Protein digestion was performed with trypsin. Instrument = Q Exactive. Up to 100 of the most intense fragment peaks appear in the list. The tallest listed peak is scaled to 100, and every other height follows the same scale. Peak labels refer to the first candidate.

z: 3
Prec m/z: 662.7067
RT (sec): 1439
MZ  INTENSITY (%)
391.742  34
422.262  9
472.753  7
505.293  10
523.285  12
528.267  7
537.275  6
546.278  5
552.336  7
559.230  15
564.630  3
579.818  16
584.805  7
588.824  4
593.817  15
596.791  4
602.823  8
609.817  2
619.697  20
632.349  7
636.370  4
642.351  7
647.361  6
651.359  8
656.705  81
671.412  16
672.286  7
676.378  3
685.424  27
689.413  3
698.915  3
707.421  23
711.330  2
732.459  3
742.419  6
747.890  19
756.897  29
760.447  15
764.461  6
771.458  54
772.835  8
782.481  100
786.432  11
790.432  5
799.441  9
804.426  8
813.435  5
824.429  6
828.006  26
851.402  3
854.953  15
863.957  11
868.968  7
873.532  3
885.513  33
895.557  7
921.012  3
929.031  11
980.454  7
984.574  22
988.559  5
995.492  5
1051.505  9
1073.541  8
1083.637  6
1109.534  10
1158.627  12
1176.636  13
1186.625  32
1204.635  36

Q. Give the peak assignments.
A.
685.42 → y(6)
782.48 → y(7) +P
391.74 → y(7)^2
895.56 → y(8) +L
707.42 → y(12)^2
771.46 → y(13)^2 +K
828.01 → y(14)^2 +I
552.34 → y(14)^3
885.51 → y(15)^2 +D
929.03 → y(16)^2 +S
546.28 → b(9)^2
1204.64 → b(10) +L
602.82 → b(10)^2
651.36 → b(11)^2 +P
756.90 → b(13)^2 +PN
813.44 → b(14)^2 +L
863.96 → b(15)^2 +T
764.46 → y(7)-18
698.92 → y(12)-17^2
1073.54 → b(9)-18
537.28 → b(9)-18^2
1186.63 → b(10)-18
593.82 → b(10)-18^2
642.35 → b(11)-18^2
747.89 → b(13)-18^2
804.43 → b(14)-18^2
854.95 → b(15)-18^2
1176.64 → a(10)
656.71 → prec-18^3
523.29 → int(PPNLT)
636.37 → int(PPNLTL)

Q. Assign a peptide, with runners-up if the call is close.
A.
- ESDIKNRFTLPPNLTLK (99%)